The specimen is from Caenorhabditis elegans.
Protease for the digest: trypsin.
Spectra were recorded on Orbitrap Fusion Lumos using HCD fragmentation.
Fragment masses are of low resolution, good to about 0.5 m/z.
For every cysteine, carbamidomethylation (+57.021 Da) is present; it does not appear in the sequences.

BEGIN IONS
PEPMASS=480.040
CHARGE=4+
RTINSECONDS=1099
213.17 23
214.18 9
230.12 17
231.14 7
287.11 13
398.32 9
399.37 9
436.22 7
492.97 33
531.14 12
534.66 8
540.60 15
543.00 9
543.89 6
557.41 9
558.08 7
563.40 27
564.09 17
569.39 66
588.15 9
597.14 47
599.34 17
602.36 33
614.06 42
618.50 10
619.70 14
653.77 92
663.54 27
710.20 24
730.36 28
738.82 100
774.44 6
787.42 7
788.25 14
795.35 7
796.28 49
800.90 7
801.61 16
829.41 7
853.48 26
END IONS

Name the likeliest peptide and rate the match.
* LVNDGLIIRKPVTVHSR [99%]

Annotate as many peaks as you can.
b2 (213.17); y7^2 or y10^3 (398.32); y11^3 (436.22); y13^3 (492.97); y9^2 (540.60); y15^3 (569.39); y10^2 (597.14); y5 (599.34); y16^3 (602.36); y11^2 (653.77); y12^2 (710.20); y13^2 (738.82); y7 (795.35); y14^2 (796.28); y15^2 (853.48)

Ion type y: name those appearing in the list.
y5, y7, y9, y10, y11, y12, y13, y14, y15 and y16.

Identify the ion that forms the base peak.
That's y13^2 at m/z 738.82, in other words the last 13 residues (GLIIRKPVTVHSR), charge 2+.

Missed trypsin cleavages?
1, namely after R9.

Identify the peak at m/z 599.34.
You are looking at y5 at m/z 599.34, which corresponds to the last 5 residues (TVHSR), charge 1+.